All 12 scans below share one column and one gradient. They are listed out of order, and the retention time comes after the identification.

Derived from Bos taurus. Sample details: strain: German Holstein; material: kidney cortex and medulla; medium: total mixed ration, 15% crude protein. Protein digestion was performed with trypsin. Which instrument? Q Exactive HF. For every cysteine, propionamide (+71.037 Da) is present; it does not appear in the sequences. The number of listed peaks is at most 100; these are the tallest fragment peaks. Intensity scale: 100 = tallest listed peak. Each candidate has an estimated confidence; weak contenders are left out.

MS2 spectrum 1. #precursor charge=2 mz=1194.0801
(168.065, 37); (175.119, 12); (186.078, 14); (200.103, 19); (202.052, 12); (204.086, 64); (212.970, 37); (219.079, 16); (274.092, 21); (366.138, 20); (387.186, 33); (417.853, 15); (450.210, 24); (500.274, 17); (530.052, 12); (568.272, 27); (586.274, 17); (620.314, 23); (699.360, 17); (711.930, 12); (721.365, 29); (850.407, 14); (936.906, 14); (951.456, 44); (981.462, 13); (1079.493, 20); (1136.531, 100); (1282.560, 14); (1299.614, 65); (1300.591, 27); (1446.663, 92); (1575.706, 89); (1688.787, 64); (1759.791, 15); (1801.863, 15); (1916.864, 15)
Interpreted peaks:
ion	m/z
y1 +R	175.119
y3 +TC	450.210
y5 +GL	620.314
y6 +T	721.365
y7 +E	850.407
y8 +T	951.456
y10 +GQ	1136.531
y11 +Y	1299.614
y12 +F	1446.663
y13 +E	1575.706
y14 +L	1688.787
y15 +I	1801.863
b2 +AQ	200.103
b6	586.274
b7 +I	699.360
y11-NH3	1282.560
b6-H2O	568.272
internal TGLD	387.186
Suggested sequence: AQTGLDILEFYGQTETGLTCR
Conf.: secure, 99%
Recorded at 81.2 min

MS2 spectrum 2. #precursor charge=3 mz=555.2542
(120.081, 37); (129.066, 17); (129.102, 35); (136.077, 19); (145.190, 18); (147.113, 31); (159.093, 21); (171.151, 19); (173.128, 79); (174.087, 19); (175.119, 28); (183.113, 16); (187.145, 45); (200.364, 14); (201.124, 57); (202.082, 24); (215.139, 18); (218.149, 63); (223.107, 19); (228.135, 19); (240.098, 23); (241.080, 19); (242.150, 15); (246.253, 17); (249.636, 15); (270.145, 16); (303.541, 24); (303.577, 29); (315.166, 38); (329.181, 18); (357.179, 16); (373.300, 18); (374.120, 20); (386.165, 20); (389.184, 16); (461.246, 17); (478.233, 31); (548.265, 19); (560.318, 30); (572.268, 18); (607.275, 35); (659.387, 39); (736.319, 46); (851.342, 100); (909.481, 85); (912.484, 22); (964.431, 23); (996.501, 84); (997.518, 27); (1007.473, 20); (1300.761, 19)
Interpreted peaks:
ion	m/z
y1 +K	147.113
y2 +A	218.149
y4 +ME	478.233
y5 +E	607.275
y6 +E	736.319
y7 +D	851.342
y8 +L	964.431
b2 +NS	202.082
b3 +L	315.166
b5 +QE	572.268
y1-H2O	129.102
y2-NH3	201.124
y3-H2O	329.181
a2	174.087
internal QLD	357.179
internal DEE	374.120
internal QEQ	386.165
Suggested sequence: NSLQEQLDEEMEAK
Conf.: secure, 99%
Recorded at 58.1 min

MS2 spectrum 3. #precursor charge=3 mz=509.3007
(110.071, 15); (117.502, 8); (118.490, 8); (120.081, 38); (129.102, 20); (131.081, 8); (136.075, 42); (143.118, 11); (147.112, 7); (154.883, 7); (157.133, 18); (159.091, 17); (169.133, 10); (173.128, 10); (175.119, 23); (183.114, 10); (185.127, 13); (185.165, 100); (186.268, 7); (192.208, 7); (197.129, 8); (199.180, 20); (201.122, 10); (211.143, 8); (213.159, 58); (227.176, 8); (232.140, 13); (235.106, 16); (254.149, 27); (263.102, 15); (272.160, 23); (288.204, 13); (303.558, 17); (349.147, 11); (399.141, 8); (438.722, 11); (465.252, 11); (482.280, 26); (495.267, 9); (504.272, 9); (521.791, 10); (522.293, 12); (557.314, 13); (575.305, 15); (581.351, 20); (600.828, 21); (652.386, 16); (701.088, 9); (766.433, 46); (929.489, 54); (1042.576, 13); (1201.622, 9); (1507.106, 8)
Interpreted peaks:
ion	m/z
y1 +R	175.119
y2 +G	232.140
y4 +HL	482.280
y5 +V	581.351
y6 +A	652.386
y7 +N	766.433
y8 +Y	929.489
y8²⁺	465.252
y9 +L	1042.576
y9²⁺	521.791
y10²⁺ +A	557.314
y11²⁺ +S	600.828
b2 +VL	213.159
a2	185.165
internal AL-CO	157.133
internal LS-CO	173.128
internal LS-H2O	183.114
internal AL	185.127
internal LL-CO	199.180
internal LS	201.122
internal LL	227.176
internal LSA-H2O	254.149
internal LSA	272.160
internal YNA	349.147
immonium H	110.071
immonium Y	136.075
y9²⁺+i	522.293
Suggested sequence: VLLSALYNAVHLGR
Conf.: secure, 99%
Recorded at 84.0 min

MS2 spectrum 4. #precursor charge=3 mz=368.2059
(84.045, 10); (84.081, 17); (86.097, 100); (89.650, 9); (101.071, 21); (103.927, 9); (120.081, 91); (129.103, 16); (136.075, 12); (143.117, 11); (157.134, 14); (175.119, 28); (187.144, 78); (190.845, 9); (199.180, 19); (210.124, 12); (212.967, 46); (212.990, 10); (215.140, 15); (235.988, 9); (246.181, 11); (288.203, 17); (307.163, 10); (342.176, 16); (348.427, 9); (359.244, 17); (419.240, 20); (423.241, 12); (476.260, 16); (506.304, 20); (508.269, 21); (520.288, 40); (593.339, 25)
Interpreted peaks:
ion	m/z
y1 +R	175.119
y2 +I	288.203
y3 +A	359.244
y4 +F	506.304
y5 +S	593.339
b3 +VNQ	342.176
immonium Q-NH3	84.045
immonium L/I	86.097
immonium Q	101.071
immonium F	120.081
Suggested sequence: VNQPASFAIR
Conf.: secure, 99%
Recorded at 41.1 min

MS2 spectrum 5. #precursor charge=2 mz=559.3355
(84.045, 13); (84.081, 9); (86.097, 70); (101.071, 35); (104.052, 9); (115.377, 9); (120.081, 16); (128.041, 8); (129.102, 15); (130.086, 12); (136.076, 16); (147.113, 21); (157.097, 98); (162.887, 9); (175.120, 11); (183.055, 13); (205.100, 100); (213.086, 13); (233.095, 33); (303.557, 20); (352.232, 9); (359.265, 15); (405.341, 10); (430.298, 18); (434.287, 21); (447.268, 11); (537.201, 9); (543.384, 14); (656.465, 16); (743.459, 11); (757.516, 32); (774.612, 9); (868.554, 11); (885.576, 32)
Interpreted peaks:
ion	m/z
y1 +K	147.113
y3 +LV	359.265
y4 +A	430.298
y5 +L	543.384
y6 +L	656.465
y7 +T	757.516
y8 +Q	885.576
b2 +TM	233.095
y1-H2O	129.102
y1-NH3	130.086
y8-NH3	868.554
y8-H2O²⁺	434.287
a2	205.100
immonium Q-NH3	84.045
immonium K-NH3	84.081
immonium L/I	86.097
immonium Q	101.071
immonium M	104.052
Suggested sequence: TMQTLLALVK
Conf.: secure, 99%
Recorded at 73.7 min

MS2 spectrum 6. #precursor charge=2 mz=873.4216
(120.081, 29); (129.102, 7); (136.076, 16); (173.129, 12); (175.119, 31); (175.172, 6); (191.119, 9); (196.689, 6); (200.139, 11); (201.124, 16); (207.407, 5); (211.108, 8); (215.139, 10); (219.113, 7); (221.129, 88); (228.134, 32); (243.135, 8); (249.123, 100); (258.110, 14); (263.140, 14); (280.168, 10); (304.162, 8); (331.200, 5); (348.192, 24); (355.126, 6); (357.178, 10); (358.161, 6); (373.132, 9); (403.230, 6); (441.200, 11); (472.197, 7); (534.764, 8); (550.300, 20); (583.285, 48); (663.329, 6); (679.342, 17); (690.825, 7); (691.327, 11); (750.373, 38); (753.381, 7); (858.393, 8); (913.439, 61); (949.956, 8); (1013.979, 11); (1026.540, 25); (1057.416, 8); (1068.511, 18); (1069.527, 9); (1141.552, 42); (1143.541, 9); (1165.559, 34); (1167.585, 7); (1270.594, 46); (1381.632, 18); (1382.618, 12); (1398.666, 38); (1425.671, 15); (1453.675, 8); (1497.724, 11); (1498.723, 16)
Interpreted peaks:
ion	m/z
y1 +R	175.119
y2 +E	304.162
y3 +V	403.230
y4 +F	550.300
y5 +E	679.342
y6 +A	750.373
y7 +Y	913.439
y9 +DI	1141.552
y10 +E	1270.594
y11 +Q	1398.666
y12 +V	1497.724
b2 +TF	249.123
b3 +V	348.192
y11-NH3	1381.632
y11-H2O²⁺	690.825
y11-NH3²⁺	691.327
b12-NH3	1425.671
a2	221.129
internal VQ-CO	200.139
internal VQ	228.134
internal QE	258.110
internal VQE	357.178
internal EDI	358.161
immonium F	120.081
immonium Y	136.076
y12+i	1498.723
Suggested sequence: TFVQEDIYAEFVER
Conf.: secure, 99%
Recorded at 79.0 min

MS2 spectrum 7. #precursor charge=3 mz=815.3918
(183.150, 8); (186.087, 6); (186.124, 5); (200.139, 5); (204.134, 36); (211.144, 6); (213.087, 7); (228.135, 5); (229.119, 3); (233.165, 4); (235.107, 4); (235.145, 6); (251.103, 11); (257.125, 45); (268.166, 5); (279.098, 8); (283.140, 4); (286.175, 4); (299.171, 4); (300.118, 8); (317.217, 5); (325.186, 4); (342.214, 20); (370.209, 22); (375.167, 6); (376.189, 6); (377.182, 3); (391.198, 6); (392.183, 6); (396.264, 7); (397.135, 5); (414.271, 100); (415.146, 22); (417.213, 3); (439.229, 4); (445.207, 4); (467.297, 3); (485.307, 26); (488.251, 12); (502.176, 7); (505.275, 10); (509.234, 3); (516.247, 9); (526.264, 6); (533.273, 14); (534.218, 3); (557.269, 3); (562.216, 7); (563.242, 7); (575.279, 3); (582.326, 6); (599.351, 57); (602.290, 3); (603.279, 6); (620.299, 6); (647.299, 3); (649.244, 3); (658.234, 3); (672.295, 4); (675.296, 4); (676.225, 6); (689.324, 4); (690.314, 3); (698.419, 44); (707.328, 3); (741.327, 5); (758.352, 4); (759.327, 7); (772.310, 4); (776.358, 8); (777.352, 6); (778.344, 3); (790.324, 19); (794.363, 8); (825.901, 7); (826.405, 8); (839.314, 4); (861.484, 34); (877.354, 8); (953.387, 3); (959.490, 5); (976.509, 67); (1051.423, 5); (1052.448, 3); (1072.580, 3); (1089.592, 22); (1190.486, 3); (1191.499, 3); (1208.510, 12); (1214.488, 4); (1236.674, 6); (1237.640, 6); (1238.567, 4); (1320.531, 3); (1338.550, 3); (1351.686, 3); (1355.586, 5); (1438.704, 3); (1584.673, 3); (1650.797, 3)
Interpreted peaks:
ion	m/z
y2 +GK	204.134
y3 +I	317.217
y4 +P	414.271
y5 +A	485.307
y6 +N	599.351
y7 +V	698.419
y8 +Y	861.484
y9 +D	976.509
y10 +L	1089.592
y11 +F	1236.674
y12 +D	1351.686
y15 +PDS	1650.797
y15²⁺	825.901
b3 +AAN	257.125
b4 +L	370.209
b5 +Y	533.273
b6 +S	620.299
b7 +S	707.328
b8 +S	794.363
b12	1208.510
b13 +F	1355.586
y2-H2O	186.124
y6-NH3	582.326
y9-NH3	959.490
b5-NH3	516.247
b6-H2O	602.290
b6-NH3	603.279
b7-H2O	689.324
b7-NH3	690.314
b8-H2O	776.358
b12-H2O	1190.486
b13-NH3	1338.550
a4	342.214
a5	505.275
internal PI-CO	183.150
internal AN	186.087
internal NL-CO	200.139
internal PI	211.144
internal PD	213.087
internal NL	228.135
internal LD	229.119
internal YS	251.103
internal PIG	268.166
internal DY	279.098
internal NAP	283.140
internal ANL	299.171
internal SPD	300.118
internal DFL	376.189
internal YVN	377.182
internal NLY	391.198
internal LDY	392.183
internal PDSD	415.146
internal PDSDF	562.216
internal PDSDFL	675.296
y15²⁺+i	826.405
b12-H2O+i	1191.499
Suggested sequence: AANLYSSSPDSDFLDYVNAPIGK
Conf.: secure, 99%
Recorded at 79.7 min

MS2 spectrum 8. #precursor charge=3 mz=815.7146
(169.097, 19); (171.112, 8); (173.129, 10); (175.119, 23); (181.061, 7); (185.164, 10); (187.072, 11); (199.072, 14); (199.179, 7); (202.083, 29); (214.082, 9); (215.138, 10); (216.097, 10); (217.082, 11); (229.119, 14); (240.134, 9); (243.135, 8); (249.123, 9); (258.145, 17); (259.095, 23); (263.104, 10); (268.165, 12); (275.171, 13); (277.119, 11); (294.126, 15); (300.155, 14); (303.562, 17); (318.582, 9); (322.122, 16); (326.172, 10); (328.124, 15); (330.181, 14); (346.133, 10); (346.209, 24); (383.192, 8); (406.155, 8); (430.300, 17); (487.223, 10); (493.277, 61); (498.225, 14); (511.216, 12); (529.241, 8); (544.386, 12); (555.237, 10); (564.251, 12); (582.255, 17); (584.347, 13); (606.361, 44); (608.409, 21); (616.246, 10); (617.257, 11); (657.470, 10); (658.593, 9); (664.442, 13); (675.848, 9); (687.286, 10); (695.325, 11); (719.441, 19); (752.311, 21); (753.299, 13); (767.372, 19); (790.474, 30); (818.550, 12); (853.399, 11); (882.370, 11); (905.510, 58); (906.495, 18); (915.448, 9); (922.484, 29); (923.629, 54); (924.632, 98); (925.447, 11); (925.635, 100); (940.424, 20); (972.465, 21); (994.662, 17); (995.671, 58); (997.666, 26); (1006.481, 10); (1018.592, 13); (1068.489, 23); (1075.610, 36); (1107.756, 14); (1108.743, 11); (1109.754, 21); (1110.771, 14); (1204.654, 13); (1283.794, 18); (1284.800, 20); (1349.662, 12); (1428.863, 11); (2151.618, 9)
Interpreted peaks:
ion	m/z
y2 +QK	275.171
y3 +A	346.209
y4 +F	493.277
y5 +I	606.361
y6 +L	719.441
y8 +DA	905.510
y9 +L	1018.592
y10 +G	1075.610
y11 +E	1204.654
b2 +FC	322.122
b4 +LE	564.251
b6 +GM	752.311
y2-NH3	258.145
a2	294.126
internal LEG	300.155
Suggested sequence: FCLEGMEESGSEGLDALIFAQK
Conf.: secure, 99%
Recorded at 82.9 min

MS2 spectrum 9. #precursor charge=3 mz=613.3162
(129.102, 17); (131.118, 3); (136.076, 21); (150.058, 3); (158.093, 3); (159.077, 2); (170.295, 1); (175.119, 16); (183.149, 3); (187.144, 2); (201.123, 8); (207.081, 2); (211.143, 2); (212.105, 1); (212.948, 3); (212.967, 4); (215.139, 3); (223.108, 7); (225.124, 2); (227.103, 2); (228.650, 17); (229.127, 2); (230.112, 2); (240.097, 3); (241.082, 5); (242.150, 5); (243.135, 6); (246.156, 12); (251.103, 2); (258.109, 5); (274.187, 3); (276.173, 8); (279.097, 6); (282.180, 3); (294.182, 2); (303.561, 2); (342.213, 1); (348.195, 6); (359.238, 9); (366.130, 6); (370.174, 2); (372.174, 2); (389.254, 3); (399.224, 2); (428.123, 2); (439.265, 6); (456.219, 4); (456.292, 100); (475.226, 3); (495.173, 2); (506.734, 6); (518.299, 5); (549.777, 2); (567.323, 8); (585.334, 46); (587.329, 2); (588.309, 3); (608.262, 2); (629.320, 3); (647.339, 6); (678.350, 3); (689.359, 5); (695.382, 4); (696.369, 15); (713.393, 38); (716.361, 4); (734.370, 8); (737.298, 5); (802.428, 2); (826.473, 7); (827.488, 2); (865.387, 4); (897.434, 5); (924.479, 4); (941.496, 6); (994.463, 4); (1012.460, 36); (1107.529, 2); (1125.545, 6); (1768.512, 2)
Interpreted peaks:
ion	m/z
y1 +R	175.119
y2 +A	246.156
y3 +L	359.238
y4 +P	456.292
y4²⁺	228.650
y5 +E	585.334
y6 +Q	713.393
y7 +L	826.473
y8 +D	941.496
b2 +FK	276.173
b3 +L	389.254
b4 +E	518.299
b5 +E	647.339
b6 +S	734.370
b7 +Y	897.434
b8 +D	1012.460
b8²⁺	506.734
b9 +L	1125.545
y1-NH3	158.093
y2-NH3	229.127
y3-NH3	342.213
y4-NH3	439.265
y5-H2O	567.323
y6-H2O	695.382
y6-NH3	696.369
y6-H2O²⁺	348.195
y8-NH3	924.479
b6-H2O	716.361
b9-H2O	1107.529
internal PL-CO	183.149
internal PL	211.143
internal LE-CO	215.139
internal SY-CO	223.108
internal LE-H2O	225.124
internal EP	227.103
internal QE-CO	230.112
internal QE-H2O	240.097
internal LQ	242.150
internal LE	243.135
internal SY	251.103
internal QE	258.109
internal YD	279.097
internal PLA	282.180
internal SYD	366.130
internal LEE	372.174
internal ESYD	495.173
immonium Y	136.076
Suggested sequence: FKLEESYDLQEPLAR
Conf.: probable, 95%
Recorded at 63.1 min

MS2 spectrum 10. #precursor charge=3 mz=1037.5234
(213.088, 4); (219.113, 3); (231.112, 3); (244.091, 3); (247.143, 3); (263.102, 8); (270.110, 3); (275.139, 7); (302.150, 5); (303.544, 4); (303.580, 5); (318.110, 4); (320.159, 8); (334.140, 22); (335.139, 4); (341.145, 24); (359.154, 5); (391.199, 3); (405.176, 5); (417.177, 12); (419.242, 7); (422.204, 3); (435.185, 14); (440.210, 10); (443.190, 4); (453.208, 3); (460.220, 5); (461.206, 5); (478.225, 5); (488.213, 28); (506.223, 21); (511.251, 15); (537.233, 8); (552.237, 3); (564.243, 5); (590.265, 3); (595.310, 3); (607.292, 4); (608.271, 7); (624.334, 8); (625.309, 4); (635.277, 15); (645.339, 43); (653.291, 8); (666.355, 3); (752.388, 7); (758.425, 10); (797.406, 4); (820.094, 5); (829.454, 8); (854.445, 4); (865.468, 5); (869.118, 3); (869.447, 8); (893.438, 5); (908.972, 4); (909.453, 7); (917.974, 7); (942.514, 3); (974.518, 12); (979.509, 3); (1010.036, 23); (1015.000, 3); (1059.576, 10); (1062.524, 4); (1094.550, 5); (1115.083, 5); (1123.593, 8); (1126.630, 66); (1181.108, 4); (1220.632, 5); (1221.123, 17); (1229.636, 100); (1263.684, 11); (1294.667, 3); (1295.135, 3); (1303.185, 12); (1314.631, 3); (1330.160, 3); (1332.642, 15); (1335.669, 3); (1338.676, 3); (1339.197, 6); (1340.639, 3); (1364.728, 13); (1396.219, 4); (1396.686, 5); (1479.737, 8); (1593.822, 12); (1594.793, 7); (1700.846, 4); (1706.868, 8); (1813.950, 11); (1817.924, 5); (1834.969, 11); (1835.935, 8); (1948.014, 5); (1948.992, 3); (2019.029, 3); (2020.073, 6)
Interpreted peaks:
ion	m/z
y3 +LMR	419.242
y5 +PE	645.339
y6 +I	758.425
y7 +A	829.454
y10 +PSL	1126.630
y11 +H	1263.684
y12 +T	1364.728
y13 +D	1479.737
y14 +N	1593.822
y14²⁺	797.406
y15 +L	1706.868
y16 +Q	1834.969
y16²⁺	917.974
y17 +I	1948.014
y17²⁺	974.518
y18²⁺ +A	1010.036
y19²⁺ +V	1059.576
y20²⁺ +Q	1123.593
y21²⁺ +D	1181.108
y22²⁺ +P	1229.636
y23²⁺ +F	1303.185
y24²⁺ +A	1338.676
y25²⁺ +D	1396.219
b3 +TAF	320.159
b4 +D	435.185
b5 +A	506.223
b6 +F	653.291
y16-NH3	1817.924
y16-H2O²⁺	908.972
y16-NH3²⁺	909.453
y20-NH3²⁺	1115.083
y22-H2O²⁺	1220.632
y22-NH3²⁺	1221.123
y23-NH3²⁺	1294.667
y24-NH3²⁺	1330.160
b3-H2O	302.150
b4-H2O	417.177
b5-H2O	488.213
b6-H2O	635.277
a5	478.225
internal PD	213.088
internal AF	219.113
internal DQ	244.091
internal FD	263.102
internal AFD	334.140
internal PDQ	341.145
internal AFDA	405.176
internal PDQV	440.210
internal PDQVA	511.251
internal PDQVAI	624.334
Suggested sequence: TAFDAFPDQVAIQLNDTHPSLAIPELMR
Conf.: secure, 99%
Recorded at 84.3 min

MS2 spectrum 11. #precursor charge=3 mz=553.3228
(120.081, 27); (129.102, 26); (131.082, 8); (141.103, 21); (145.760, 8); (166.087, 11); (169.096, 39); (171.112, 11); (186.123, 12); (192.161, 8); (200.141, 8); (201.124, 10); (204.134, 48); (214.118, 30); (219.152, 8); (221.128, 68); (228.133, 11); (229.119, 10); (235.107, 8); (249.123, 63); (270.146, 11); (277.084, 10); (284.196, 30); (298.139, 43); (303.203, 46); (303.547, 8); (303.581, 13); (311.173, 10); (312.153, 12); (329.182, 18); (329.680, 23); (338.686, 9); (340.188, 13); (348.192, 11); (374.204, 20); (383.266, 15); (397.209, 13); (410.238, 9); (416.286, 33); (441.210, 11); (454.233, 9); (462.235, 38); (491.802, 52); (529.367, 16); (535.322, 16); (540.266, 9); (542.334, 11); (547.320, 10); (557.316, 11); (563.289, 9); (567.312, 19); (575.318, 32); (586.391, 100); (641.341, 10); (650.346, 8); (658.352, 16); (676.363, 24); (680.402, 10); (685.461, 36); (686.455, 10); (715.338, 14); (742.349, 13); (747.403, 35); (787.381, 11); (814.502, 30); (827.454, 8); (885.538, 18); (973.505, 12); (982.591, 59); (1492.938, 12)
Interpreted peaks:
ion	m/z
y2 +GK	204.134
y3 +V	303.203
y4 +L	416.286
y5 +I	529.367
y6 +G	586.391
y7 +V	685.461
y8 +E	814.502
y9 +A	885.538
y10 +P	982.591
y10²⁺	491.802
b2 +TF	249.123
b3 +V	348.192
b4 +N	462.235
b5 +I	575.318
b6 +T	676.363
b9 +PAE	973.505
y1-H2O	129.102
y2-H2O	186.123
b6-H2O	658.352
a2	221.128
parent-H2O³⁺	547.320
internal PA-CO	141.103
internal PA	169.096
internal GI	171.112
internal NI-CO	200.141
internal EV-CO	201.124
internal VN	214.118
internal NI	228.133
internal EV	229.119
internal TPA	270.146
internal GIL	284.196
internal PAE	298.139
internal NIT-H2O	311.173
internal NIT	329.182
internal VGIL	383.266
internal PAEV	397.209
internal PAEVGI	567.312
immonium F	120.081
Suggested sequence: TFVNITPAEVGILVGK
Conf.: secure, 99%
Recorded at 81.0 min

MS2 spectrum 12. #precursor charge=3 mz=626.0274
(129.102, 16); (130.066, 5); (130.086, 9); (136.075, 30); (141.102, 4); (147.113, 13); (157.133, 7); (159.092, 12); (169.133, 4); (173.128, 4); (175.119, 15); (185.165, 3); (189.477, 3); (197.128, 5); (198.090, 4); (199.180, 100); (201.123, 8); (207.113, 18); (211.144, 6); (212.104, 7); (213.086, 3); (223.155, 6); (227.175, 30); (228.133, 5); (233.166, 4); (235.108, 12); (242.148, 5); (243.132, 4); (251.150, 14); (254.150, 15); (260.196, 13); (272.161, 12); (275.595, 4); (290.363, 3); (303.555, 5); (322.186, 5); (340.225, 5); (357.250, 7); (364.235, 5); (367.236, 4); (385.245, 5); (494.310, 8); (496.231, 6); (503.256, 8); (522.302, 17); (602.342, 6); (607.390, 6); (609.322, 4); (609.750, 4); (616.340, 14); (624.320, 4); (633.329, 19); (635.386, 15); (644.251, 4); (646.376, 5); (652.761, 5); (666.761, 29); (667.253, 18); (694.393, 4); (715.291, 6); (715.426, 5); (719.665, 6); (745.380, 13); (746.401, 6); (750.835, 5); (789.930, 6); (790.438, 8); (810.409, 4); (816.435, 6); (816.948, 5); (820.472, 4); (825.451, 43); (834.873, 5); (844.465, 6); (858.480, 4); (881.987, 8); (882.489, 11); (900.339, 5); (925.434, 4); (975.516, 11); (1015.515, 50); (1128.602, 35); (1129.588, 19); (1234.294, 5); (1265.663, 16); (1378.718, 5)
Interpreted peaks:
ion	m/z
y1 +R	175.119
y4 +QAE	503.256
y5 +I	616.340
y6 +E	745.380
y7 +V	844.465
y9 +GN	1015.515
y10 +L	1128.602
y11 +H	1265.663
y11²⁺	633.329
y12 +L	1378.718
y14²⁺ +SI	789.930
y15²⁺ +A	825.451
y16²⁺ +I	881.987
b2 +II	227.175
b4 +AS	385.245
y11-H2O²⁺	624.320
y15-H2O²⁺	816.435
y15-NH3²⁺	816.948
b4-H2O	367.236
a2	199.180
a4	357.250
internal SI-CO	173.128
internal SI	201.123
internal LH-CO	223.155
internal IQ	242.148
internal EI	243.132
internal LH	251.150
internal IAS-H2O	254.150
internal IAS	272.161
internal ILH	364.235
y14²⁺+i	790.438
y16²⁺+i	882.489
Suggested sequence: IIASILHLGNVEIQAER
Conf.: secure, 99%
Recorded at 81.5 min